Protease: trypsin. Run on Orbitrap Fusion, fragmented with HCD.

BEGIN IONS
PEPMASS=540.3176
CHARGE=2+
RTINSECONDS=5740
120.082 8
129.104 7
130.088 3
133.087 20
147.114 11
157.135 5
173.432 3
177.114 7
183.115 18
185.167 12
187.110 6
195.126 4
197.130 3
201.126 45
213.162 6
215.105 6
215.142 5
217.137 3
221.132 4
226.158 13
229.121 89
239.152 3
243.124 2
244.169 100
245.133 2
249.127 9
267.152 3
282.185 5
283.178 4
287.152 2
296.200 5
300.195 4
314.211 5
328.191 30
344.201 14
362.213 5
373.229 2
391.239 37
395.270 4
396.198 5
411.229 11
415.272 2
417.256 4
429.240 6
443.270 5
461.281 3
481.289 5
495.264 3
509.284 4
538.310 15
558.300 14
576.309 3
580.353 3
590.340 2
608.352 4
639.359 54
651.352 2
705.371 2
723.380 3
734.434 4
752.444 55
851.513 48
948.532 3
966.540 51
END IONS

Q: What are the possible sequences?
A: IDVLTFFPK (prob. 99%)

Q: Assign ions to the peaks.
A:
244.169  y2
229.121  b2
752.444  y6
639.359  y5
966.540  y8
851.513  y7
201.126  a2
391.239  y3
328.191  b3
538.310  y4
344.201  int. LTF-H2O
226.158  y2-H2O
185.167  int. VL-CO
147.114  y1
249.127  int. TF
120.082  immonium F
129.104  y1-H2O
213.162  int. VL
429.240  int. DVLT
215.105  int. DV
187.110  int. DV-CO
362.213  int. LTF
396.198  int. TFF
314.211  int. VLT
215.142  int. LT
296.200  int. VLT-H2O
417.256  y7-H2O++
221.132  int. TF-CO
734.434  y6-H2O
300.195  a3
509.284  int. LTFF
130.088  y1-NH3
948.532  y8-H2O
217.137  int. FP-CO
197.130  int. LT-H2O
461.281  int. VLTF
373.229  y3-H2O
245.133  int. FP

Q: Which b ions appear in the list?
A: b2 and b3.